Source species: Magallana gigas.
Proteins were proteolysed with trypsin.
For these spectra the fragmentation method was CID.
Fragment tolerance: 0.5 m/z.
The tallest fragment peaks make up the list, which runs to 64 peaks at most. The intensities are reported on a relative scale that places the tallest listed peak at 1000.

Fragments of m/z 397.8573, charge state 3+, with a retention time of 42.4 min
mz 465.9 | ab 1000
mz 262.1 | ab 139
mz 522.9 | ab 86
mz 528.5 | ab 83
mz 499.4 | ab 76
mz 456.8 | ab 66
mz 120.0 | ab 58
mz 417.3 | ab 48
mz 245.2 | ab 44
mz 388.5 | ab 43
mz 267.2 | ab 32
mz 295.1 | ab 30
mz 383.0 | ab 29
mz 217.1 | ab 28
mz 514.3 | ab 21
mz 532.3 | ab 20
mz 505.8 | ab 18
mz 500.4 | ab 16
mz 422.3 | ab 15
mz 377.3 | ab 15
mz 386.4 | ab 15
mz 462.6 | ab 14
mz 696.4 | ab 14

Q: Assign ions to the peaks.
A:
- y5, 696.4
- y6(2+), 417.3
- y7(2+), 465.9
- y8(2+), 522.9
- b2, 262.1
- y7-H2O(2+), 456.8
- b2-NH3, 245.2

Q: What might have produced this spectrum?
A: FNPHESFWK (99%)

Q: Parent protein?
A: Glutathione peroxidase (A7LAP1), residues 168 to 176 (shared; other genes: 1).

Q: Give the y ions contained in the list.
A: y5, y6, y7 and y8.